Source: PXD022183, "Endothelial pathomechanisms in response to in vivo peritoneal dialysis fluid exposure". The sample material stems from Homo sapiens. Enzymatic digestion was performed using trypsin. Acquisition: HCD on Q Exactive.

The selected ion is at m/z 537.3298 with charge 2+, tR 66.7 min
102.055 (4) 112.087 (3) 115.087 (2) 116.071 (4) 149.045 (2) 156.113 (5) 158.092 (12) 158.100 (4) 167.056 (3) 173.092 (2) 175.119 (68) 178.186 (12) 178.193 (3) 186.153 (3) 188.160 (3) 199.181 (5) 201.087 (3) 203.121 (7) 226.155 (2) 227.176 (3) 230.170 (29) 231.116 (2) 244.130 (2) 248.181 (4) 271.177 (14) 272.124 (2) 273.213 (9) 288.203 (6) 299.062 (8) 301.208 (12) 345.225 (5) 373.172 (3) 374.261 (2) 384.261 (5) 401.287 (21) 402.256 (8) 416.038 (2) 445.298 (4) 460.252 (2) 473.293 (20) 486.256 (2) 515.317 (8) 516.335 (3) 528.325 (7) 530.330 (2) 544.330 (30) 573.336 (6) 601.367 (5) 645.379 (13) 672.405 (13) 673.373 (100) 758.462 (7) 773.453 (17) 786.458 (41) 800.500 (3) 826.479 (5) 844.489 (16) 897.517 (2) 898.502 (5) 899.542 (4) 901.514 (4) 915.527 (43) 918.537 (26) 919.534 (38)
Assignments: {"y1": 175.119, "y2": 288.203, "y3": 401.287, "y4": 530.330, "y5": 601.367, "y6": 672.405, "y7": 773.453, "b1": 301.208, "b2": 402.256, "b3": 473.293, "b4": 544.330, "b5": 673.373, "b6": 786.458, "b7": 899.542, "y1-NH3": 158.092, "y2-NH3": 271.177, "y3-NH3": 384.261, "a1": 273.213, "a2": 374.261, "a3": 445.298, "a4": 516.335, "a5": 645.379, "a6": 758.462, "precursor-H2O++": 528.325, "internal-TA": 173.092, "internal-LL-CO": 199.181, "internal-AE": 201.087, "internal-LL": 227.176, "internal-TAA": 244.130, "internal-AAE": 272.124, "internal-TAAE": 373.172, "imm E": 102.055, "imm R-NH3": 112.087, "cleaved tag": 230.170}
Best match: (tmt)-ATAAELLR [99%]
Monoisotopic mass: 1072.6443 Da; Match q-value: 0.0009; From protein: Retinol dehydrogenase 14 (RDH14, Q9HBH5); Precursor neutral mass: 1072.645 Da; Order not shown by the fragments: none